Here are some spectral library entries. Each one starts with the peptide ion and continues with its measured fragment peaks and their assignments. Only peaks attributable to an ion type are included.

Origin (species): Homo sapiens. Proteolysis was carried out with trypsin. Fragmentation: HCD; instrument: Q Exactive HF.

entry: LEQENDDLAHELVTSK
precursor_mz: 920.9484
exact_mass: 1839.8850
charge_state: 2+
m_z: [110.072,129.103,147.113,215.140,234.145,243.134,335.193,371.193,434.261,676.391,791.376,813.448,884.487,1112.602,1341.664,1470.708]
ab: [47.9,100.0,49.7,55.5,54.3,64.7,94.7,27.7,35.5,33.2,57.9,58.0,42.8,24.0,40.3,34.1]
label: ["immonium H","y1-H2O","y1","a2","y2","b2","y3","b3","y4","y6","y14-NH3 2+","y7","y8","y10","y12","y13"]
Est. probability: 0.99